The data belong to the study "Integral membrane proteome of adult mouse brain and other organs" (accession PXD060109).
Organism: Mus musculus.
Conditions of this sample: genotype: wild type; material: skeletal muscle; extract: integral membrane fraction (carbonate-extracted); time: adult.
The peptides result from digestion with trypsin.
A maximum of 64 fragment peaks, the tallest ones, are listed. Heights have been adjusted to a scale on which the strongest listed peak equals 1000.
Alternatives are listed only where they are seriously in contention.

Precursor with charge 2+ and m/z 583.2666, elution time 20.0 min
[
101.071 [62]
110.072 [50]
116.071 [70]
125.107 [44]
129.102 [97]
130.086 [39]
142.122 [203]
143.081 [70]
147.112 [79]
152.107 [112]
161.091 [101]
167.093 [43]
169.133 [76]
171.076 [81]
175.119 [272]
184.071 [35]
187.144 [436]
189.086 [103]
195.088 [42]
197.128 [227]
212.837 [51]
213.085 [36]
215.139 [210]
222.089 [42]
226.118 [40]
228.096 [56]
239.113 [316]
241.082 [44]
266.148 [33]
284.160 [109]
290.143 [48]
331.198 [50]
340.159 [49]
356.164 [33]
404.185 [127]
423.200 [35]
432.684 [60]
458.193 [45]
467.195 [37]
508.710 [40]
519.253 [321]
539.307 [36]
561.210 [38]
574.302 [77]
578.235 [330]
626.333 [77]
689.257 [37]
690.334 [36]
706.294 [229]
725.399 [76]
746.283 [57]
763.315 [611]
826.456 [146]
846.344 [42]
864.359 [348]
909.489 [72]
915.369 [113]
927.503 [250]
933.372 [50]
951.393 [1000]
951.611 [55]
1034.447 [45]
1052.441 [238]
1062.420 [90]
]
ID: LTSTGQC[Propionamide]NDR
Reliability: 90%
Modifications: propionamide on C7; Matched intensity: 60%; From protein: Fibrillin-1 (Fbn1, Q61554); Position in protein: 1843-1852; Stretches of unproven order: none
Fragment ions: 175.119 = y1, 290.143 = y2, 404.185 = y3, 578.235 = y4, 706.294 = y5, 763.315 = y6, 864.359 = y7, 432.684 = y7^2+, 951.393 = y8, 1052.441 = y9, 215.139 = b2, 561.210 = y4-NH3, 746.283 = y6-NH3, 846.344 = y7-H2O, 933.372 = y8-H2O, 467.195 = y8-H2O^2+, 197.128 = b2-H2O, 284.160 = b3-H2O, 187.144 = a2, 161.091 = int(TS-CO), 171.076 = int(TS-H2O), 189.086 = int(TS), 101.071 = immonium Q